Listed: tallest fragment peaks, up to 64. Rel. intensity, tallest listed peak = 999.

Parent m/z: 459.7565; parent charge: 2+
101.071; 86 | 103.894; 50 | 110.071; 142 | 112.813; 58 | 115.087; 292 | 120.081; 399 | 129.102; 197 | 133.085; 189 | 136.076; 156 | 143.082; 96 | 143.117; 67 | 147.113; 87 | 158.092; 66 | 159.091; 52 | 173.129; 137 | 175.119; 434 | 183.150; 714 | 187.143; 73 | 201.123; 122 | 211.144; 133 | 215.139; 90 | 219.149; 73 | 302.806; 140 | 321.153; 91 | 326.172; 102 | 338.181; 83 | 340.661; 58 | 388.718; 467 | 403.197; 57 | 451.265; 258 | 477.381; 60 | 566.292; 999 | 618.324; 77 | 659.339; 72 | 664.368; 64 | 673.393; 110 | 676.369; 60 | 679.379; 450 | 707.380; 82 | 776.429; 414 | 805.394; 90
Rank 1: AAPIDLYR
Confidence in the match: 99%
Calculated monoisotopic mass: 917.4971 Da | Precursor error: +1.5 ppm | Share of listed intensity explained: 64% | Cleavages seen: 6 of 7 | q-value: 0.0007 | Order taken from the database: none
Assigned peaks:
566.292 y4
183.150 PI-CO internal
388.718 y6^2
679.379 y5
175.119 y1
776.429 y6
115.087 a2
451.265 y3
136.076 immonium Y
211.144 PI internal
326.172 PID internal
143.082 b2
321.153 y2-NH3
338.181 y2
158.092 y1-NH3

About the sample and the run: Protein cleavage by trypsin.